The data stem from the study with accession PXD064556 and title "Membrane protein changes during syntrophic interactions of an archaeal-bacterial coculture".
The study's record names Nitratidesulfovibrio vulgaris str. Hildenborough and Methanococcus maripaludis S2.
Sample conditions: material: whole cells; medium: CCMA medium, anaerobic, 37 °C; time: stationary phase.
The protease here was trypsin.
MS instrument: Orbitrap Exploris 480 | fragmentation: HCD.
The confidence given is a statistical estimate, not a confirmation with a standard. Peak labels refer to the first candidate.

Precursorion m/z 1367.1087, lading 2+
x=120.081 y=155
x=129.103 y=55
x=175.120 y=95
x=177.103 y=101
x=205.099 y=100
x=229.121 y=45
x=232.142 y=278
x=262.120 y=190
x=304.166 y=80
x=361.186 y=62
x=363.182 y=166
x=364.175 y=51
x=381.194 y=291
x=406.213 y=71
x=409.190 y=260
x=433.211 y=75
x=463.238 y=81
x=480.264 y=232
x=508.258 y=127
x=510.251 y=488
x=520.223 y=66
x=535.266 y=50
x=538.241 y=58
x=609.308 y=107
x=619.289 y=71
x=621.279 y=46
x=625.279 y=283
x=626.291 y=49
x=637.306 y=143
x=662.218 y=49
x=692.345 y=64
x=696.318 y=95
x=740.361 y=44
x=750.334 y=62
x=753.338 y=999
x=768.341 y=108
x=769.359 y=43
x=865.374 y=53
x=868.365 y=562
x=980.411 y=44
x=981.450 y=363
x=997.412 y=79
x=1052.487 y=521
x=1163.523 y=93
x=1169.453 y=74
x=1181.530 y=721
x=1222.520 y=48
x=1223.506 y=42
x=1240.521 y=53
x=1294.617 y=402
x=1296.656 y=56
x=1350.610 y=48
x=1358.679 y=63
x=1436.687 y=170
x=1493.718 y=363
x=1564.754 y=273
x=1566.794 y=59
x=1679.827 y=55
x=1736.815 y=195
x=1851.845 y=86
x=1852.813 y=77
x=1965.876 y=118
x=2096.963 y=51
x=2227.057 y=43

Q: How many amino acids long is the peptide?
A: Residues: 27.

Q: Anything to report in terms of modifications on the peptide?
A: None to report.

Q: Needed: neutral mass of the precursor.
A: 2732.203 Da, from (m/z − 1.00728) × 2.

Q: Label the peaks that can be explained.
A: [(175.120, "y1"), (232.142, "y2"), (363.182, "y3"), (510.251, "y4"), (625.279, "y5"), (696.318, "y6"), (753.338, "y7"), (868.365, "y8"), (981.450, "y9"), (1052.487, "y10"), (1181.530, "y11"), (1294.617, "y12"), (1436.687, "y14"), (1493.718, "y15"), (1564.754, "y16"), (1736.815, "y18"), (1851.845, "y19"), (1965.876, "y20"), (205.099, "b2"), (262.120, "b3"), (409.190, "b4"), (508.258, "b5"), (637.306, "b6"), (768.341, "b7"), (997.412, "b9"), (1169.453, "b11"), (1163.523, "y11-H2O"), (619.289, "b6-H2O"), (750.334, "b7-H2O"), (177.103, "a2"), (381.194, "a4"), (480.264, "a5"), (609.308, "a6"), (229.121, "internal VE"), (304.166, "internal GFV"), (433.211, "internal GFVE"), (120.081, "imm(F)")]

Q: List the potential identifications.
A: GFGFVEMNDGDAGAAIEALDGADFMGR
Match probability: 99%

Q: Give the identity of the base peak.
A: m/z 753.338 corresponds to y7, i.e. the last 7 residues (GADFMGR), charge 1+.